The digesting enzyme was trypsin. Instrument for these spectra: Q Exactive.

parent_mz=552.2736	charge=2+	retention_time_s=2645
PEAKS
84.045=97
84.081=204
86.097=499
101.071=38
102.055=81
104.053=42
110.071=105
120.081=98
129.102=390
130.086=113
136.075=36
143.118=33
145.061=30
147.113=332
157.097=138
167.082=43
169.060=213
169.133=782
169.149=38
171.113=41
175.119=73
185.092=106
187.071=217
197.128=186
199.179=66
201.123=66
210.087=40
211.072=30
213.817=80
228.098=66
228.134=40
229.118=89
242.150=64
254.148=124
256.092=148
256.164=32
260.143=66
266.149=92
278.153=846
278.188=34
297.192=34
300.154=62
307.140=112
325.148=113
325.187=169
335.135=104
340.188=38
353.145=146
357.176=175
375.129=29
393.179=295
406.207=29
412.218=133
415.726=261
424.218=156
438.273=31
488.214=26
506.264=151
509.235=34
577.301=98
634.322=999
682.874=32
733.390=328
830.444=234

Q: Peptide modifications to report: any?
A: The answer is no.

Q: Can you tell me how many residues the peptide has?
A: Number of residues: 11.

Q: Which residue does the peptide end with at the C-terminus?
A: Lysine (K).

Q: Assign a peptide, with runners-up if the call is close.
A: {"EGSPVGAIDMK": "99%"}

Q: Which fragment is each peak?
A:
84.05 → imm. E-H2O
84.08 → imm. K-NH3
86.10 → imm. L/I
102.06 → a(1)+
104.05 → imm. M
129.10 → y(1)-H2O+
130.09 → y(1)-NH3+
145.06 → internal GS
147.11 → y(1)+
157.10 → internal VG
167.08 → internal SP-H2O
169.06 → b(2)-H2O+
169.13 → internal PV-CO
185.09 → internal SP
187.07 → b(2)+
197.13 → internal PV
201.12 → internal ID-CO
228.13 → internal VGA
229.12 → internal ID
242.15 → internal GAI
254.15 → internal PVG
256.09 → b(3)-H2O+
260.14 → y(2)-H2O+
278.15 → y(2)+
300.15 → internal AID
325.19 → internal PVGA
353.15 → b(4)-H2O+
357.18 → internal GAID
393.18 → y(3)+
415.73 → y(8)++
438.27 → internal PVGAI
506.26 → y(4)+
509.24 → b(6)-H2O+
577.30 → y(5)+
634.32 → y(6)+
733.39 → y(7)+
830.44 → y(8)+

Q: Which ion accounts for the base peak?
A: Identity of m/z 634.322: y(6)+ - the last 6 residues (GAIDMK), charge 1+.